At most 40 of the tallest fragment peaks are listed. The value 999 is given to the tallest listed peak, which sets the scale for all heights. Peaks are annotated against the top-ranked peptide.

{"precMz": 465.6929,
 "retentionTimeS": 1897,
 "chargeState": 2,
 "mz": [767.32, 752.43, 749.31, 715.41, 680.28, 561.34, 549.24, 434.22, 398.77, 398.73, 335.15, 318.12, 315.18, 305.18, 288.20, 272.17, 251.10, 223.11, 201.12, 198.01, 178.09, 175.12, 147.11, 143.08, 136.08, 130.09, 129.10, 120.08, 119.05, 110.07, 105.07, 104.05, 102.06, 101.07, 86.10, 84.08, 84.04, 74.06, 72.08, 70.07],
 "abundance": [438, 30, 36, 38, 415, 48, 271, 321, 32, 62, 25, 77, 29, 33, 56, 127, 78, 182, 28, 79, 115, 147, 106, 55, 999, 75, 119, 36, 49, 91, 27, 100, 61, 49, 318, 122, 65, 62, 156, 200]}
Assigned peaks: {"175.12": "y1", "335.15": "y2", "434.22": "y3", "549.24": "y4", "680.28": "y5", "767.32": "y6", "251.10": "b2", "318.12": "y2-NH3", "749.31": "y6-H2O", "223.11": "a2", "72.08": "imm V", "104.05": "imm M", "136.08": "imm Y"}
Suggested sequence: YSMDVC[Carbamidomethyl]R - secure, 99%
Modifications: carbamidomethylation on C6
Formula: C37H59N11O13S2
Theoretical neutral mass: 929.3735 Da
From protein: Glutamate dehydrogenase (G4LYZ1)
Location: 127-133
Taxon: Schistosoma mansoni

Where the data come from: The sample under study is from Schistosoma mansoni. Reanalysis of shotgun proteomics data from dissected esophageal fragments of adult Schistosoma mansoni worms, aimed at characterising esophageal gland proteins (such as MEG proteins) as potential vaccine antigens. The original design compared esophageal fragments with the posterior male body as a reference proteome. Experimental condition: material: esophageal fragment of adult worm; time: adult, 45 days after mouse infection. Proteolysis: trypsin. Note that the instrument was Q Exactive HF.